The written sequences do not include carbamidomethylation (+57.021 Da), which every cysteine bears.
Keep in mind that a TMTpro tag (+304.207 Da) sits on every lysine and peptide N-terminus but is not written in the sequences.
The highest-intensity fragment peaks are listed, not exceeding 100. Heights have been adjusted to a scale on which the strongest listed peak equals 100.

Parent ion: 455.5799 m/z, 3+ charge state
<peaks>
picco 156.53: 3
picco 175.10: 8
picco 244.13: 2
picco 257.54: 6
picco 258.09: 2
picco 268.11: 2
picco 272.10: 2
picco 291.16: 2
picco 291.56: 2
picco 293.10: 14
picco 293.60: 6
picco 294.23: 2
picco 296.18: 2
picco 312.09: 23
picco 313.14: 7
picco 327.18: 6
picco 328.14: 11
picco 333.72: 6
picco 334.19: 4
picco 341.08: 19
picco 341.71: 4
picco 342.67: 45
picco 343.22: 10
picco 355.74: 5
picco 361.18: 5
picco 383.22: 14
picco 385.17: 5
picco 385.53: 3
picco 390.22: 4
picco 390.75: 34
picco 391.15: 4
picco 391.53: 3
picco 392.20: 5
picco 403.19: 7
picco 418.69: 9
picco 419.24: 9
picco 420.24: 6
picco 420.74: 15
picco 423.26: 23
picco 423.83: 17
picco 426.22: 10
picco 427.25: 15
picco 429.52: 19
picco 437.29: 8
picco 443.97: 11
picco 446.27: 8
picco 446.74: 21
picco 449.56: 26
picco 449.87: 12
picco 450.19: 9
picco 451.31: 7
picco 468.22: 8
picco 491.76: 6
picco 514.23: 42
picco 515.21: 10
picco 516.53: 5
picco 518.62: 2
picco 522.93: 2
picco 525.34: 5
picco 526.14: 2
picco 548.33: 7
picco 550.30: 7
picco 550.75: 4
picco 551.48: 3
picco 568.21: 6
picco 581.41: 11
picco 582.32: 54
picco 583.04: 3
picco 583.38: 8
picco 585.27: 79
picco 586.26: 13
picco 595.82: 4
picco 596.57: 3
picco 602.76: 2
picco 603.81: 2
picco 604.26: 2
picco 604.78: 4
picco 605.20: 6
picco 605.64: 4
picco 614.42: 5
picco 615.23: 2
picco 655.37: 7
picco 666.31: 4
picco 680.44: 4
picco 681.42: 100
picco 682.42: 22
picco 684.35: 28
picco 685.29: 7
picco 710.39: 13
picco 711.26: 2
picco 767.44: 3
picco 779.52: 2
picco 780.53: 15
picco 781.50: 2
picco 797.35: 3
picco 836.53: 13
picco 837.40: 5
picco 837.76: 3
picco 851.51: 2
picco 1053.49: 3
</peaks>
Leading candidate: GYGVVASDHR (prob. 99%)
Modified residues: only the fixed ones | Elemental formula: C53[13C]7H94N16[15N]2O18 | Calculated mass: 1363.7169 Da | Error: +0.7 ppm | Matched intensity: 56% | From protein: Lysophospholipase, Monoglyceride lipase, putative (KY5_7181, A0A291QKG1) | Neutral mass: 1363.718 Da | Order not shown by the fragments: G1-Y2
Assignments: 175.10 -> y1, 293.10 -> y5^2, 312.09 -> y2, 342.67 -> y6^2, 383.22 -> y7-H2O^2, 390.75 -> b5^2, 392.20 -> y7^2, 420.74 -> y8^2, 426.22 -> b6^2, 427.25 -> y3, 449.56 -> precursor-H2O^3, 514.23 -> y4, 515.21 -> y4 13C, 525.34 -> b2, 582.32 -> b3, 585.27 -> y5, 586.26 -> y5 13C, 595.82 -> b9^2, 681.42 -> b4, 682.42 -> b4 13C, 684.35 -> y6, 685.29 -> y6 13C, 780.53 -> b5, 781.50 -> b5 13C, 851.51 -> b6, 1053.49 -> b8

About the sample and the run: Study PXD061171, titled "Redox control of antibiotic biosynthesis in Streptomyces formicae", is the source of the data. Sample species: Streptomyces formicae. The sample: material: whole-cell biomass; medium: SFM agar; time: 5 days growth. The protease used was trypsin. The fragmentation method was CID, and the measurements were made on Orbitrap Eclipse. Fragment tolerance: 0.5 m/z.